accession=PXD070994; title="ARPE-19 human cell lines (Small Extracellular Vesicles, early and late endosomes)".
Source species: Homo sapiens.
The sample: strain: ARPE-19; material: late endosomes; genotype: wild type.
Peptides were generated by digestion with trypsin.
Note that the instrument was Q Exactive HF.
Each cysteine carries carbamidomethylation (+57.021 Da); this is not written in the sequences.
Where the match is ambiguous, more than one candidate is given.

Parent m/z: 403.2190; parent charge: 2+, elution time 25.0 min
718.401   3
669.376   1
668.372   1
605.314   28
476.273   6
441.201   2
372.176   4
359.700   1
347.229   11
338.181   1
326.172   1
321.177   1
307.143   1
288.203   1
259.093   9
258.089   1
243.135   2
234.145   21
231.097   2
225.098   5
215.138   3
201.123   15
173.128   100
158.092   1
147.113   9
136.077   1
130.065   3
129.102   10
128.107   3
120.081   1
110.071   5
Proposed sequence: SLEELSK
Conf.: almost certain
Close rivals: none close
Modifications: none | Elemental formula: C34H60N8O14 | Calculated monoisotopic mass: 804.4229 Da | Precursor error: +0.7 ppm | Matched intensity: 89% | Bond coverage: 6 of 6 | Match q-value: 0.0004 | Protein: Calcium-transporting ATPase type 2C member 1 (ATP2C1, P98194) | Position in protein: 127-133 | Residues whose order the peaks leave open: none
Fragment annotation: y1+ at 147.113 | y2+ at 234.145 | y3+ at 347.229 | y4+ at 476.273 | y5+ at 605.314 | y6+ at 718.401 | y6++ at 359.700 | b2+ at 201.123 | y1-H2O+ at 129.102 | b4-H2O+ at 441.201 | a2+ at 173.128 | internal LE-CO at 215.138 | internal EE-CO at 231.097 | internal LE at 243.135 | internal EE at 259.093 | internal LEE at 372.176